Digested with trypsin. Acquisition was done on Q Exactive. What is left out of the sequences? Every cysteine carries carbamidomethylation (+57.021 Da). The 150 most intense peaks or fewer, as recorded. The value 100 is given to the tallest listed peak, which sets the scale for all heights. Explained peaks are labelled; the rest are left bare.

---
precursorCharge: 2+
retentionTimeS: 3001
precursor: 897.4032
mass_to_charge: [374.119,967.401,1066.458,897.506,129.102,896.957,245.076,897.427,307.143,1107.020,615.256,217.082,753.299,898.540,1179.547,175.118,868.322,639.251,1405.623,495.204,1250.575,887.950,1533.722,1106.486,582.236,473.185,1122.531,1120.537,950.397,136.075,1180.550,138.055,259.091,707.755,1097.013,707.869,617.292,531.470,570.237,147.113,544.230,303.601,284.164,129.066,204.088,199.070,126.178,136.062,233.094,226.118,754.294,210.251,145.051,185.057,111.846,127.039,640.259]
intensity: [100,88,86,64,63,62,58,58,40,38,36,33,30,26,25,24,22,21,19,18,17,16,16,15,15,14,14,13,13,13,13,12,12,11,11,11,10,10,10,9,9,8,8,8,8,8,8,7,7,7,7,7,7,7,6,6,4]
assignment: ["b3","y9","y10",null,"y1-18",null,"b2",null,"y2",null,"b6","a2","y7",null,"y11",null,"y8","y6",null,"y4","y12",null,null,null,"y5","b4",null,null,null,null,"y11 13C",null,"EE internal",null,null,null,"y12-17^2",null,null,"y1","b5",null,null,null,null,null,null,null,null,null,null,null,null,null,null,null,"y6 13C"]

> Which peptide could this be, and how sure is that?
{"DEEVAALVVDNGSGMCK": "99%"}

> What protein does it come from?
Actin related protein 1 (406122, A0A7M6UW32), residues 3 to 19.